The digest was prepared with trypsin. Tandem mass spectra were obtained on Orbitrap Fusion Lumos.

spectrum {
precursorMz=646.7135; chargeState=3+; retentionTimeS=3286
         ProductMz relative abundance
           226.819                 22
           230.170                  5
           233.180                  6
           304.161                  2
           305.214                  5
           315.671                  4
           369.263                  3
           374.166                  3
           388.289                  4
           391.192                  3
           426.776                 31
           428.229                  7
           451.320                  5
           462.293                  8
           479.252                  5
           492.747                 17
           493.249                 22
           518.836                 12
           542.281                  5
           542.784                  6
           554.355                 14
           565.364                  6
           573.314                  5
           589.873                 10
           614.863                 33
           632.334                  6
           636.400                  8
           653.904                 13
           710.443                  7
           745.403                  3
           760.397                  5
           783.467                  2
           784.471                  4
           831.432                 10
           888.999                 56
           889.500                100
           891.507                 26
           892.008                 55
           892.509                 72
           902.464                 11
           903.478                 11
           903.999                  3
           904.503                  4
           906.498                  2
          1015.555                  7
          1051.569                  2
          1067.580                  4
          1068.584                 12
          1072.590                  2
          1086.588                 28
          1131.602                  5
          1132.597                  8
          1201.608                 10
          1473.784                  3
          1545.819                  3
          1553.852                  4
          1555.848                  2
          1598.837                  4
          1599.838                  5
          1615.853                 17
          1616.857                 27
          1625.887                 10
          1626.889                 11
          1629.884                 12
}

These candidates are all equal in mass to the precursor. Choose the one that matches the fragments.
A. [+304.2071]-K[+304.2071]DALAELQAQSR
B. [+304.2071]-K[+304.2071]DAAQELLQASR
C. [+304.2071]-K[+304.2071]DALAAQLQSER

C.

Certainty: confident, 99%
Ions assigned:
304.161: y2
305.214: tag ion
369.263: b1^2
374.166: y3-NH3
391.192: y3
426.776: b2^2
462.293: b3^2
518.836: b4^2
554.355: b5^2
589.873: b6^2
632.334: y5
653.904: b7^2
710.443: b8^2
760.397: y6
831.432: y7
902.464: y8
1015.555: y9
1068.584: y10-H2O
1086.588: y10
1201.608: y11